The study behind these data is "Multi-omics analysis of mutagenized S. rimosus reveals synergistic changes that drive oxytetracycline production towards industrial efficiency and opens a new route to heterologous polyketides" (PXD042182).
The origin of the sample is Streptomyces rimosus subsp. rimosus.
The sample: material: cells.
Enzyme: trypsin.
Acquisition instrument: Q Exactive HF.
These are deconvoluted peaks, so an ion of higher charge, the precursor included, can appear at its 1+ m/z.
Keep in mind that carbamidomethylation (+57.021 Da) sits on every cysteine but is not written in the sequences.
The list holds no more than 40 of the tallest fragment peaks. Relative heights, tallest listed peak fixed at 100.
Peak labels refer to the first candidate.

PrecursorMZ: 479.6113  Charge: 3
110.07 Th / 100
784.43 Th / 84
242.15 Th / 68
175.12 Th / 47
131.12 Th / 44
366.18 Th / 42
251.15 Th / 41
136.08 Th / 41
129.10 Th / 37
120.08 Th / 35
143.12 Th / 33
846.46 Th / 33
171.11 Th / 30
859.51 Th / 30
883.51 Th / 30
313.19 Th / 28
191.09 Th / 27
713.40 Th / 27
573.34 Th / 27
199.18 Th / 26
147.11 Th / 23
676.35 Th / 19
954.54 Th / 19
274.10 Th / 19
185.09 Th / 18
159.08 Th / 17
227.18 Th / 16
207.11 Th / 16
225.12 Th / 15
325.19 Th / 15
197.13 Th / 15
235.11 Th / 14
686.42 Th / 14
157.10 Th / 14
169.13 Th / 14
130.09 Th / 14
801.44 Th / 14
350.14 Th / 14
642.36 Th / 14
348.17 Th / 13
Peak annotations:
147.11 y1
642.36 y6
713.40 y7
784.43 y8
883.51 y9
954.54 y10
242.15 b2
313.19 b3
129.10 y1-H2O
130.09 y1-NH3
225.12 b2-NH3
110.07 imm. H
Rank 1: IQAGIAVAASHALSK
ID confidence: confident, 99%
Lower-ranked matches: none in contention
Modifications: none; Elemental formula: C63H109N19O19; Monoisotopic mass: 1435.8147 Da; Precursor error: -1.8 ppm; Explained intensity: 40%; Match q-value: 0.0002; Organism: Streptomyces rimosus; Observed mass: 1435.812 Da